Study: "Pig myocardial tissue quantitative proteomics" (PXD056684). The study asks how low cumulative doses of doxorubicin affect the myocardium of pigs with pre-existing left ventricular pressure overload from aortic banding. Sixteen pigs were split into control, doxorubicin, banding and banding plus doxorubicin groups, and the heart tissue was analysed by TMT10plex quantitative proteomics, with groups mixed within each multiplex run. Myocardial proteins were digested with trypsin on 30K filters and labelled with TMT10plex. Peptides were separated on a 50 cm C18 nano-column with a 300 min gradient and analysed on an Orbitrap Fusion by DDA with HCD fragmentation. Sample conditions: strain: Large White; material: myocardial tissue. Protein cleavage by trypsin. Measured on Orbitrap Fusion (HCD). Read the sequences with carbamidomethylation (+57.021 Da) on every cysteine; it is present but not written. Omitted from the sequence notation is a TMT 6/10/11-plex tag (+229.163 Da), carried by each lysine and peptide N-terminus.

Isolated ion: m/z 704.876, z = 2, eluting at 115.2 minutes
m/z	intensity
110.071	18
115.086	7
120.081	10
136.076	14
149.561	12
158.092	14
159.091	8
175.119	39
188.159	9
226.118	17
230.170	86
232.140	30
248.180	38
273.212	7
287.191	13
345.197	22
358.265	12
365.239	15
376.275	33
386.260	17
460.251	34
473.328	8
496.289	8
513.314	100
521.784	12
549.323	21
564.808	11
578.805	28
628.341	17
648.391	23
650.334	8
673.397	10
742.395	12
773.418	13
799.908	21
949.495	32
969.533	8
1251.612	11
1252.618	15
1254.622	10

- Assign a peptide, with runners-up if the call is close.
  GVYVWDVEGR, probability 0.99

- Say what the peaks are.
  136.08: imm(Y), 158.09: y1-NH3, 159.09: imm(W), 175.12: y1, 230.17: intact tag, 232.14: y2, 287.19: b1, 358.27: a2, 386.26: b2, 460.25: y4, 549.32: b3, 648.39: b4, 949.50: b6

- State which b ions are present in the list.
  b1, b2, b3, b4 and b6.

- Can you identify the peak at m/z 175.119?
  m/z 175.119 is y1: the last residue (R), charge 1+.

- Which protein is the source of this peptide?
  Ornithine aminotransferase, mitochondrial (OAT, A0A8D1ZZH0), residues 118 to 127; it is shared, with other genes numbering 6.

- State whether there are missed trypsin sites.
  Zero.